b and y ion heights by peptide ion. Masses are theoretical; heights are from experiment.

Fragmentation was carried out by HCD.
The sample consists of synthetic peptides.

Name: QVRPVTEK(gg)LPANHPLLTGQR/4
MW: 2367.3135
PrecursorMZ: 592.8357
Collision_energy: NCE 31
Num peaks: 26
175.119 2 y_1
228.134 3 b_2
360.199 3 y_3
384.235 2 b_3
392.737 11 y_7^2
401.891 6 y_11^3
461.247 8 y_4
518.288 9 y_9^2
526.796 5 b_8^2
553.807 4 y_10^2
574.331 19 y_5
580.357 6 b_5
583.338 5 b_9^2
602.333 100 y_11^2
658.875 18 y_12^2
681.404 6 b_6
687.415 2 y_6
714.403 7 y_18^3
779.944 3 y_13^2
784.468 43 y_7
792.934 4 b_13^2
810.447 16 b_7
921.526 5 y_8
1035.569 3 y_9
1052.585 3 b_8
1165.669 2 b_9

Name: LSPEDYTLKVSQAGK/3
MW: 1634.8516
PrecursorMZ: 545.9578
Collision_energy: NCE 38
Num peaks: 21
138.089 4 y_3^2
147.113 91 y_1
201.123 74 b_2
204.134 81 y_2
275.171 52 y_3
359.216 6 y_7^2
403.230 16 y_4
466.282 11 y_9^2
490.262 100 y_5
547.814 24 y_10^2
589.330 97 y_6
605.327 25 y_11^2
669.849 34 y_12^2
717.425 59 y_7
718.375 43 y_13^2
761.891 6 y_14^2
830.509 28 y_8
931.557 35 y_9
1094.620 10 y_10
1209.647 16 y_11
1338.690 7 y_12

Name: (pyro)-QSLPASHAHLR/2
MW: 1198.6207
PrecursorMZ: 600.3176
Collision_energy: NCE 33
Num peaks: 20
175.119 12 y_1
288.203 8 y_2
317.183 7 y_5^2
360.699 16 y_6^2
396.217 7 y_7^2
409.208 11 b_4
425.262 16 y_3
444.744 100 y_8^2
480.245 4 b_5
496.299 26 y_4
501.286 4 y_9^2
567.277 1 b_6
633.358 22 y_5
704.336 4 b_7
720.390 28 y_6
775.373 4 b_8
791.427 20 y_7
888.480 31 y_8
912.432 3 b_9
1025.516 1 b_10

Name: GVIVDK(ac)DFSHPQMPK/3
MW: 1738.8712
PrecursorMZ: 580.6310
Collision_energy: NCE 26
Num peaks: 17
157.097 9 b_2
244.166 11 y_2
270.181 13 b_3
369.250 2 b_4
375.206 2 y_3
486.242 2 y_8^2
543.755 4 y_9^2
600.317 15 y_5
628.808 19 y_10^2
686.322 81 y_11^2
735.856 100 y_12^2
737.376 3 y_6
792.398 53 y_13^2
824.408 3 y_7
971.477 3 y_8
1086.504 5 y_9
1371.636 2 y_11

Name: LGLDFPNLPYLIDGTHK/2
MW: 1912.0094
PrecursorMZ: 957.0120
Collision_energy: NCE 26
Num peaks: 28
171.113 5 b_2
284.172 5 y_2
284.197 5 b_3
399.224 32 b_4
442.241 21 y_4
546.292 32 b_5
557.268 19 y_5
643.345 4 b_6
670.352 11 y_6
684.370 29 y_12^2
757.388 7 b_7
757.904 28 y_13^2
783.436 7 y_7
815.417 5 y_14^2
870.472 20 b_8
871.959 4 y_15^2
900.470 4 y_16^2
946.499 5 y_8
1043.552 93 y_9
1130.588 1 b_10
1156.636 11 y_10
1243.672 2 b_11
1270.679 9 y_11
1356.756 1 b_12
1367.732 100 y_12
1471.783 1 b_13
1514.800 7 y_13
1629.827 4 y_14

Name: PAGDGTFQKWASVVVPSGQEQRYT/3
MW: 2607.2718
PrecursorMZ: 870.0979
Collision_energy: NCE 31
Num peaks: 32
169.097 6 b_2
226.119 3 b_3
341.146 8 b_4
439.230 2 y_3
499.215 6 b_6
533.252 34 y_9^2
544.762 3 b_10^2
567.289 5 y_4
580.280 4 b_11^2
582.786 7 y_10^2
623.796 6 b_12^2
646.283 3 b_7
673.330 10 b_13^2
696.331 2 y_5
722.865 10 b_14^2
772.399 2 b_15^2
774.342 10 b_8
824.390 2 y_6
881.411 7 y_7
902.437 5 b_9
968.443 10 y_8
1065.496 100 y_9
1088.516 2 b_10
1159.553 5 b_11
1164.564 15 y_10
1246.585 2 b_12
1263.633 8 y_11
1345.654 3 b_13
1362.701 2 y_12
1444.722 3 b_14
1449.733 2 y_13
1543.790 2 b_15